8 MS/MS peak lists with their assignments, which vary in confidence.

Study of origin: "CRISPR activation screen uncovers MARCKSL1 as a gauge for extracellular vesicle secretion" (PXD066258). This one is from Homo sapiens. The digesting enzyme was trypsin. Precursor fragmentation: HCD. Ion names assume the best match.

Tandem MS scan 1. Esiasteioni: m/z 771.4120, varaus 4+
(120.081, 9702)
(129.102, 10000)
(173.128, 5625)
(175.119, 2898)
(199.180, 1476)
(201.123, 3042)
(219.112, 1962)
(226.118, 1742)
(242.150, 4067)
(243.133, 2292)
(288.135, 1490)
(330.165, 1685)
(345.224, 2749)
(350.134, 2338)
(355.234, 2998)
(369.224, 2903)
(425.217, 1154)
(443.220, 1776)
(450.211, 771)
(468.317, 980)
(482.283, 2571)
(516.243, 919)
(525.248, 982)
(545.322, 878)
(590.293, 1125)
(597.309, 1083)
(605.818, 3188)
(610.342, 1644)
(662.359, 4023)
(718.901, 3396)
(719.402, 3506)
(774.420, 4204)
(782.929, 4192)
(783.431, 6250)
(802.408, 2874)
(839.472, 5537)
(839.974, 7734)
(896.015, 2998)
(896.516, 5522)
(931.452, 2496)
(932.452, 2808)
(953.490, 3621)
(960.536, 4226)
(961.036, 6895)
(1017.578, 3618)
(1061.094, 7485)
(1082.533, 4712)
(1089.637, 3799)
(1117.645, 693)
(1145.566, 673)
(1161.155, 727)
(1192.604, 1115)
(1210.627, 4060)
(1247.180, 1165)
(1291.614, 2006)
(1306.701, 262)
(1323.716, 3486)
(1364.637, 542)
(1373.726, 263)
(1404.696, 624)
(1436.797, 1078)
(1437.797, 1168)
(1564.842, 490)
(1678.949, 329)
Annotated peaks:
- 120.081: imm. F
- 839.974: y14++ M+1
- 961.036: y16++ M+1
- 783.431: y13++ M+1
- 173.128: internal SL-CO
- 839.472: y14++
- 896.516: y15++ M+1
- 1082.533: y9
- 960.536: y16++
- 774.420: y13-NH3++
- 782.929: y13++
- 242.150: internal LQ
- 1210.627: y10
- 662.359: y11++
- 953.490: y8
- 719.402: y12++ M+1
- 1323.716: y11
- 718.901: y12++
- 605.818: y10++
- 201.123: internal SL
- 355.234: internal ILQ
- 896.015: y15++
- 175.119: y1
- 345.224: y3
- 482.283: y4
- 243.133: internal LE
- 1291.614: b12
- 443.220: b4
- 330.165: internal SLE
- 610.342: y5
- 1437.797: y12 M+1
- 425.217: b4-H2O
- 590.293: b5
- 597.309: y10-NH3++
- 1436.797: y12
- 525.248: b10++
- 468.317: internal ILQI
- 516.243: b10-H2O++
- 1404.696: b13
- 1564.842: y13
Best candidate: ANKEFGDSLSLEILQIIKESQQQHGLR as its M+1 isotope
Conf.: 0.90
Other contenders: none
Modifications: none; Formula: C134H221N39O44; Matched intensity: 71%; Measured neutral mass: 3081.619 Da (M+1 peak)

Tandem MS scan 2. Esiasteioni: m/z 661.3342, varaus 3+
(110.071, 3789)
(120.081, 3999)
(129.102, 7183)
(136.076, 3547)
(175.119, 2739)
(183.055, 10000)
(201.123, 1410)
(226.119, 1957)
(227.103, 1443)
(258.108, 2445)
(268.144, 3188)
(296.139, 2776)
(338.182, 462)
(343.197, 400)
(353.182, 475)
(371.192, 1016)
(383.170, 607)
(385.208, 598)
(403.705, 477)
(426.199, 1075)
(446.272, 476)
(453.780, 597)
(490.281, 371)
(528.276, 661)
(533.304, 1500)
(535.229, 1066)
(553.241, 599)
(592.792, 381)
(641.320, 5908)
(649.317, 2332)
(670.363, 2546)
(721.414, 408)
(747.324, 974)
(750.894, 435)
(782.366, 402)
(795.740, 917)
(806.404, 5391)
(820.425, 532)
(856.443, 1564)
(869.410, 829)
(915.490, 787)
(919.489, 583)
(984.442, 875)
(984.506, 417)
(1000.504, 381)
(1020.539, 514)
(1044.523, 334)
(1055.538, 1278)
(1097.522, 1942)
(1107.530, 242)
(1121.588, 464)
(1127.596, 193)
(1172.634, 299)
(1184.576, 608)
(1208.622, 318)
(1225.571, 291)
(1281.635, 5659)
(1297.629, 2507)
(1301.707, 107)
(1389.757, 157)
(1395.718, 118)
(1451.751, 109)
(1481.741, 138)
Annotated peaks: none
Best candidate: unassigned
Measured neutral mass: 1980.981 Da

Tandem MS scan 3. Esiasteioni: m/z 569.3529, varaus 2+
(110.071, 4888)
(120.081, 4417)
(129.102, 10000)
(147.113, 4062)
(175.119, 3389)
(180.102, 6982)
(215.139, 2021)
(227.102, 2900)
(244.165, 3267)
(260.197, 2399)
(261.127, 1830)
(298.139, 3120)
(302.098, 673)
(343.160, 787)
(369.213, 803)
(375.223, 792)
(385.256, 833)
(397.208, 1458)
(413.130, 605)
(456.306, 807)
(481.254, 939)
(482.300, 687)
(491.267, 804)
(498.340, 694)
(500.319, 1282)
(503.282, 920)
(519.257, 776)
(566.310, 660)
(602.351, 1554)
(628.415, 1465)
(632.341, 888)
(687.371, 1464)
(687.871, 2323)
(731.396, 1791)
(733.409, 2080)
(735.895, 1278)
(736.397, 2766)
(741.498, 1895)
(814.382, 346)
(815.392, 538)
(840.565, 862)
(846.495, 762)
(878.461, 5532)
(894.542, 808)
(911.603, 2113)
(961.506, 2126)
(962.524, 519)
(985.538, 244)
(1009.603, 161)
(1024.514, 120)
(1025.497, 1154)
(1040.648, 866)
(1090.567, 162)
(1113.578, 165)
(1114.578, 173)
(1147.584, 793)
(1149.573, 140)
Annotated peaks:
- 129.102: y1-H2O
- 147.113: y1
- 244.165: y2
- 298.139: b3
- 227.102: b2
- 911.603: y9
- 741.498: y7
- 628.415: y6
- 397.208: b4
- 500.319: y5
- 1040.648: y10
- 840.565: y8
- 385.256: internal KGAK
- 894.542: b9
- 456.306: y9++
- 369.213: a4
Best candidate: PEAVLKGAKPK
Conf.: 0.99
Other contenders: none
Modifications: none; Formula: C52H92N14O14; Matched intensity: 37%; Measured neutral mass: 1136.691 Da

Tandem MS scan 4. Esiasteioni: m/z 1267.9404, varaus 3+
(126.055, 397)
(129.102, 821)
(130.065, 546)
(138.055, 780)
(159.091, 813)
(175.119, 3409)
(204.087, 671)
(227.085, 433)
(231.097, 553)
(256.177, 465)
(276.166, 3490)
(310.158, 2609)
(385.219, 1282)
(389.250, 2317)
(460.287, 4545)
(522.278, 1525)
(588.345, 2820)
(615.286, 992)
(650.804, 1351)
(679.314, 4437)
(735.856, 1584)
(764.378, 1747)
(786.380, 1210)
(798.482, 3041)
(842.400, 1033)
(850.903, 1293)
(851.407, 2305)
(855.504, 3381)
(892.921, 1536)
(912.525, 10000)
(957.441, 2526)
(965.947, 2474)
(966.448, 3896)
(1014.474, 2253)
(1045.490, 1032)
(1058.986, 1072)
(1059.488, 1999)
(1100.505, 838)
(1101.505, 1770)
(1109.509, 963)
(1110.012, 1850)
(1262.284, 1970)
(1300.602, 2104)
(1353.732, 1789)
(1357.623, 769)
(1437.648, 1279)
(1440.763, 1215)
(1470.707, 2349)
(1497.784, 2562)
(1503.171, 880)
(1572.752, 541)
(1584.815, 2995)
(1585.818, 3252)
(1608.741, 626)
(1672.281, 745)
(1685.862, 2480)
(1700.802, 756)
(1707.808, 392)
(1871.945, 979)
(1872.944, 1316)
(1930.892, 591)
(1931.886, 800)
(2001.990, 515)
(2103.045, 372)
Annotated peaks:
- 912.525: y9
- 460.287: y4
- 679.314: b12++
- 966.448: b17++ M+1
- 276.166: y2
- 175.119: y1
- 855.504: y8
- 1585.818: y14 M+1
- 798.482: y7
- 1584.815: y14
- 588.345: y5
- 1497.784: y13
- 957.441: b17-NH3++
- 1685.862: y15
- 965.947: b17++
- 1470.707: b13
- 389.250: y3
- 851.407: b7
- 1014.474: b8
- 1300.602: b11
- 1059.488: b18++ M+1
- 1110.012: b19++ M+1
- 1353.732: y11
- 1101.505: b9
- 764.378: b6
- 735.856: b13++
- 522.278: b4
- 650.804: b11++
- 1872.944: y16 M+1
- 850.903: b15++
- 385.219: b3
- 1440.763: y12
- 786.380: b14++
- 1058.986: b18++
- 615.286: b10++
- 1871.945: y16
- 1109.509: b19++
- 1100.505: b19-H2O++
- 159.091: imm. W
- 1931.886: b17 M+1
- 1357.623: b12
- 1700.802: b15
- 1930.892: b17
- 231.097: internal TE
- 256.177: b2
Best candidate: RVEHNQSYSQAGITETEWTSGSSK(bio)GGPLQALTR
Conf.: 0.90
Other contenders: none
Modifications: biotinylation on K24; Formula: C161H253N49O56S; Matched intensity: 85%; Measured neutral mass: 3800.799 Da

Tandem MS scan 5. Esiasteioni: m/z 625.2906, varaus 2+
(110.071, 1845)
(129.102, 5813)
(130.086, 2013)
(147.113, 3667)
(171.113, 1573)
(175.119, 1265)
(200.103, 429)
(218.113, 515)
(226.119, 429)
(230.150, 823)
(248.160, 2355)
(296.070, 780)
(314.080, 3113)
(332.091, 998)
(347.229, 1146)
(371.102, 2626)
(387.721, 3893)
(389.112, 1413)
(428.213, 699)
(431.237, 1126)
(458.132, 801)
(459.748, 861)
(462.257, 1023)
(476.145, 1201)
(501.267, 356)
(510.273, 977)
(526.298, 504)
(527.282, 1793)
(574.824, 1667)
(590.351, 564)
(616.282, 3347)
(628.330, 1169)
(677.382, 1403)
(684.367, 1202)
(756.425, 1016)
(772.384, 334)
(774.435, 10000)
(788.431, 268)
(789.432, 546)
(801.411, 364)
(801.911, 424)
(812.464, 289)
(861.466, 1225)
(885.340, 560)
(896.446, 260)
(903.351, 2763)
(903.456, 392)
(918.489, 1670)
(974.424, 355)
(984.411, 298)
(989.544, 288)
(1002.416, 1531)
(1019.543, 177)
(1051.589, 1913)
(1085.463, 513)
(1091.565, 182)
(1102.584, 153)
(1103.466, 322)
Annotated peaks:
- 774.435: y7
- 129.102: y1-H2O
- 387.721: y7++
- 147.113: y1
- 616.282: p-H2O++
- 314.080: b3-H2O
- 903.351: b9
- 371.102: b4-H2O
- 248.160: y2
- 130.086: y1-NH3
- 527.282: internal PSKDV
- 918.489: y9
- 1002.416: b10
- 389.112: b4
- 677.382: y6
- 861.466: y8
- 476.145: b5
- 628.330: internal PSKDVT
- 347.229: y3
- 431.237: y8++
- 462.257: y4
- 756.425: y7-H2O
- 332.091: b3
- 510.273: y10++
- 459.748: y9++
- 230.150: y2-H2O
- 458.132: b5-H2O
- 428.213: internal PSKD
- 590.351: y5
- 885.340: b9-H2O
- 1085.463: b11-H2O
- 501.267: y10-H2O++
- 974.424: a10
- 1103.466: b11
- 984.411: b10-H2O
- 1019.543: y10
Best candidate: C(pyrocam)STGSPSKDVTK
Conf.: 0.75
Other contenders: none
Measured neutral mass: 1248.567 Da

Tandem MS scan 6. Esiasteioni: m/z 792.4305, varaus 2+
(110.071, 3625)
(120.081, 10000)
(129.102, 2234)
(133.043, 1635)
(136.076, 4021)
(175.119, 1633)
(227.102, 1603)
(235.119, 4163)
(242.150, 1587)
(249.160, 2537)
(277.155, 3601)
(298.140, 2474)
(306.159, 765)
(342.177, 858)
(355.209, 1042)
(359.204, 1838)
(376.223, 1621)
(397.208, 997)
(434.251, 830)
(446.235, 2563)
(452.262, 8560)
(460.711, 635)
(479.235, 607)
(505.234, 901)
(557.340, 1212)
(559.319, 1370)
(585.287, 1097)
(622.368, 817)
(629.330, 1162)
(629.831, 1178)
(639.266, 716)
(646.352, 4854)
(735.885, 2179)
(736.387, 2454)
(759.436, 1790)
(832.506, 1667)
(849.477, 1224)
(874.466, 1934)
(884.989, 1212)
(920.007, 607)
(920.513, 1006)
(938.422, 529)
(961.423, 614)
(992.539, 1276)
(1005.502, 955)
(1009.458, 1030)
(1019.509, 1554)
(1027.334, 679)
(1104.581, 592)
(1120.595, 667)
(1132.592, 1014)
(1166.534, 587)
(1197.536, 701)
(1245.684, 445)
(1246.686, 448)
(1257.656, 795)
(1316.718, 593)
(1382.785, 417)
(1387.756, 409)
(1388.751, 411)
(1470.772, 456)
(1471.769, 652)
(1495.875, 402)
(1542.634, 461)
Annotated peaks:
- 452.262: y4
- 110.071: imm. H
- 736.387: y14++ M+1
- 129.102: y1-H2O
- 735.885: y14++
- 832.506: y8
- 133.043: imm. C(cam)
- 1019.509: b10
- 992.539: y9
- 629.831: y11++ M+1
- 629.330: y11++
- 355.209: y3
- 1132.592: b11
- 434.251: y4-H2O
- 622.368: y6
- 1257.656: y11
- 306.159: internal PHA
- 1120.595: y10
- 1471.769: y14 M+1
- 1470.772: y14
Best candidate: LGGVHQC(cam)PLGIPHAK
Conf.: 0.99
Other contenders: none
Modifications: carbamidomethylation on C7; Formula: C70H114N22O18S; Matched intensity: 34%; Measured neutral mass: 1582.846 Da

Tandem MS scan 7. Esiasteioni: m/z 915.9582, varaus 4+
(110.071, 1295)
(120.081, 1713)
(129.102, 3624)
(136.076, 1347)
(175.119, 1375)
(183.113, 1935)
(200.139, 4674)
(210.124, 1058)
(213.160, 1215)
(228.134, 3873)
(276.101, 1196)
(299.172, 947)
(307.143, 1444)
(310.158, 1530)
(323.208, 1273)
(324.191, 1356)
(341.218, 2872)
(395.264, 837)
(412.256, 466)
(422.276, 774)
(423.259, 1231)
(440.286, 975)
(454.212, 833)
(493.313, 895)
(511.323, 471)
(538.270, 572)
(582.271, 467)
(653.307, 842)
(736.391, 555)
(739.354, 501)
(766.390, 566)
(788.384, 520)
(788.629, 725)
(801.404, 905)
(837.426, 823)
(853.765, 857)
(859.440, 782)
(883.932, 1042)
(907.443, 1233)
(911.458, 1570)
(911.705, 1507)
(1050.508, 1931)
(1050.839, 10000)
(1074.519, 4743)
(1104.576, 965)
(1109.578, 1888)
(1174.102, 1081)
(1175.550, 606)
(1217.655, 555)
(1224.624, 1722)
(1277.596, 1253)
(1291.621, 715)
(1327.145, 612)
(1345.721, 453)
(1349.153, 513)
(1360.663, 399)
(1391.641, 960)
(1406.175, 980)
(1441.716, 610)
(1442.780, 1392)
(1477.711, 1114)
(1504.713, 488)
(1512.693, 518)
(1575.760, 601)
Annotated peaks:
- 1050.839: y30+++
- 1074.519: y31+++
- 200.139: a2
- 228.134: b2
- 129.102: y1-H2O
- 341.218: b3
- 120.081: imm. F
- 911.458: p-H2O++++
- 911.705: p-NH3++++
- 307.143: y2
- 324.191: b3-NH3
- 110.071: imm. H
- 323.208: b3-H2O
- 1277.596: y11
- 423.259: b4-NH3
- 213.160: internal VL
- 1477.711: y13
- 210.124: b2-H2O
- 883.932: b18-NH3++
- 1406.175: y26++
- 440.286: b4
- 493.313: b5-H2O
- 653.307: y5
- 454.212: y3
- 837.426: y7
- 422.276: b4-H2O
- 1291.621: y23++
- 1327.145: y24++
- 1575.760: y30++
- 538.270: y9++
- 766.390: y6
- 739.354: y13++
- 511.323: b5
- 582.271: y4
Best candidate: QVLVAPGNAGTAC(cam)SEKISN(deam)TAISISDHTALAQFC(cam)K
Conf.: 0.50
Other contenders: QVLVAPGNAGTAC(cam)SEKISNTAISISDHTALAQFC(cam)K as its M+1 isotope 0.30
Measured neutral mass: 3659.804 Da

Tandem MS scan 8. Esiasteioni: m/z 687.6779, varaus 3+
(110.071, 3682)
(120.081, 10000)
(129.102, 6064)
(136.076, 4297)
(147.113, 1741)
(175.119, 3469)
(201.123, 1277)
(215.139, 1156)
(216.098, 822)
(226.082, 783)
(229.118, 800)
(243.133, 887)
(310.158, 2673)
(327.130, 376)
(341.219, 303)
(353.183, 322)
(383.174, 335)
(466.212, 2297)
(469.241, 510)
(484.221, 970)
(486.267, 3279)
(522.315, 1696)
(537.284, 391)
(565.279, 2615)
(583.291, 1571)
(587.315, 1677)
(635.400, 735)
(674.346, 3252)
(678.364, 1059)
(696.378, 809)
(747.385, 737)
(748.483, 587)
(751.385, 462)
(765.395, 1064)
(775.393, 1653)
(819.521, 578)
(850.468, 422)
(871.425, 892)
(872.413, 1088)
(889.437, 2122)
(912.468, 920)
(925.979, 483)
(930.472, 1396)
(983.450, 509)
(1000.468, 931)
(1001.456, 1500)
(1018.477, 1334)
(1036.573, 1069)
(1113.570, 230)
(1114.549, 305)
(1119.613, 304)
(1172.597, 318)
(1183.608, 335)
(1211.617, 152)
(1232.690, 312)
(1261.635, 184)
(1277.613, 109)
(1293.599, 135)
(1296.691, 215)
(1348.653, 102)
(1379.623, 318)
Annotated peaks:
- 120.081: imm. F
- 175.119: y1
- 486.267: y4
- 674.346: y6
- 565.279: b3-H2O
- 466.212: b2-H2O
- 889.437: y8
- 587.315: y5
- 775.393: y7
- 583.291: b3
- 1001.456: y9-NH3
- 930.472: b6
- 1018.477: y9
- 201.123: internal IS
- 215.139: internal IE-CO
- 872.413: y8-NH3
- 765.395: b5-H2O
- 678.364: b4-H2O
- 484.221: b2
- 1000.468: y9-H2O
- 912.468: b6-H2O
- 871.425: y8-H2O
- 243.133: internal IE
- 216.098: internal NT
- 696.378: b4
- 469.241: y4-NH3
- 1172.597: b8
Best candidate: EK(bio)VISFIENTSTPVDR
Conf.: 0.90
Other contenders: none
Modifications: biotinylation on K2; Formula: C90H145N23O30S; Matched intensity: 61%; Measured neutral mass: 2060.012 Da